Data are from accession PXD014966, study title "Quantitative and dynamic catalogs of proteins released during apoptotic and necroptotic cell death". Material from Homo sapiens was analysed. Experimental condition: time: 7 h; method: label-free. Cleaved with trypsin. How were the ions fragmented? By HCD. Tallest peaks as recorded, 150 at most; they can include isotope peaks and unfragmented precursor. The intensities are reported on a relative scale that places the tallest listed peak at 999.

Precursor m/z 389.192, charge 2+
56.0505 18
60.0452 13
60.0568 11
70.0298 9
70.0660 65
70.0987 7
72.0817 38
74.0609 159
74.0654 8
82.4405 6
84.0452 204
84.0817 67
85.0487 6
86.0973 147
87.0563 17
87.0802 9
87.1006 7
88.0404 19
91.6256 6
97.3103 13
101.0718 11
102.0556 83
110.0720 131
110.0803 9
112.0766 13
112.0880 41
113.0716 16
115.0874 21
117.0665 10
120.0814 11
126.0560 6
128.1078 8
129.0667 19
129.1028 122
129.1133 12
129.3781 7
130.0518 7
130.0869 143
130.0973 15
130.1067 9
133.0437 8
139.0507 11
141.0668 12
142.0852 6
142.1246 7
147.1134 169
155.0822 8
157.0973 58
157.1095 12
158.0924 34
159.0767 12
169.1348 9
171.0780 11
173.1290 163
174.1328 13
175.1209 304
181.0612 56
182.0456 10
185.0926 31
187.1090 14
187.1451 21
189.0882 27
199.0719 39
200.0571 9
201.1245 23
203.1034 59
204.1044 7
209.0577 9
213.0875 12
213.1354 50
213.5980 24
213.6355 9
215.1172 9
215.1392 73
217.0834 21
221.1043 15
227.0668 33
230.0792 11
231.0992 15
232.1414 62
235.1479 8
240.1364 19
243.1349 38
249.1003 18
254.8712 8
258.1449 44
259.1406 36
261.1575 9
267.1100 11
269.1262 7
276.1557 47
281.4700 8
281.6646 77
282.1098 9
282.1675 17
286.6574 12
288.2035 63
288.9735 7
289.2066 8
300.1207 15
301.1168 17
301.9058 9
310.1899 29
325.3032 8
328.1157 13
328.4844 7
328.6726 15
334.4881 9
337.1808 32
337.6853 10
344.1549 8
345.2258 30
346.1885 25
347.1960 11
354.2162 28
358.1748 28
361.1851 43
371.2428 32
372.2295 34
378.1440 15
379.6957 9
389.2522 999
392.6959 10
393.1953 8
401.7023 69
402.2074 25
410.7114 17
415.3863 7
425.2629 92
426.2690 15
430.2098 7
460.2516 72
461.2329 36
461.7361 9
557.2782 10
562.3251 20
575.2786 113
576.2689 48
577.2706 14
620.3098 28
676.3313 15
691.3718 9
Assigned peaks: 72.0817 V immonium, 74.0609 a_1, 84.0452 E-H2O immonium, 85.0487 E-H2O immonium 13C, 88.0404 D immonium, 102.0556 E immonium, 112.0880 R-NH3 immonium, 129.1133 R immonium, 157.1095 y_1-H2O, 158.0924 y_1-NH3, 175.1209 y_1, 185.0926 b_2-H2O, 203.1034 b_2, 204.1044 b_2 13C, 215.1172 y_2-NH3, 232.1414 y_2, 300.1207 b_3-H2O, 344.1549 y_3-NH3, 361.1851 y_3, 460.2516 y_4, 557.2782 y_5-H2O, 575.2786 y_5, 676.3313 y_6
Peptide call: TTDVEGR
Estimated confidence: 99%
Elemental formula: C30H52N10O14
Calculated mass: 776.3664 Da
Explained intensity: 25%
Bonds covered: 6 of 6
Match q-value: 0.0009
Precursor neutral mass: 776.369 Da
Order taken from the database: none